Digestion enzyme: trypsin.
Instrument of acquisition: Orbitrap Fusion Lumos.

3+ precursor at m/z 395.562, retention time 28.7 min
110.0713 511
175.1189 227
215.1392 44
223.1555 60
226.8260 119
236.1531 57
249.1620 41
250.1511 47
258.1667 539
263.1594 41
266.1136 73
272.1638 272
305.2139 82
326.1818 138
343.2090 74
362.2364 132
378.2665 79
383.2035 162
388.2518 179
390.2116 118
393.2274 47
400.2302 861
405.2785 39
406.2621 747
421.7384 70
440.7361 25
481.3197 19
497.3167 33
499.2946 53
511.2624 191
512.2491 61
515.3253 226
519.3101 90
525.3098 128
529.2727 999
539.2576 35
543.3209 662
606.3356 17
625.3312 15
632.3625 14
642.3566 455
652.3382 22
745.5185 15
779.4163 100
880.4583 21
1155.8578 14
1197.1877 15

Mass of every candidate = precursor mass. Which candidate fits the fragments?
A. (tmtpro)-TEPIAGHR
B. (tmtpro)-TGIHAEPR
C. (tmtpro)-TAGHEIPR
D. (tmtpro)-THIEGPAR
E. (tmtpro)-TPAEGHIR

Candidate D: (tmtpro)-THIEGPAR.

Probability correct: 99%
Labelled peaks: imm(H) (110.0713), y1 (175.1189), b2-18^2 (263.1594), b2^2 (272.1638), cleaved tag (305.2139), y3-17 (326.1818), y3 (343.2090), a1 (378.2665), y4-17 (383.2035), y7^2 (390.2116), b4^2 (393.2274), y4 (400.2302), b1 (406.2621), b5^2 (421.7384), y5-18 (511.2624), y5-17 (512.2491), a2 (515.3253), b2-18 (525.3098), y5 (529.2727), b2 (543.3209), y6-17 (625.3312), y6 (642.3566), y7 (779.4163)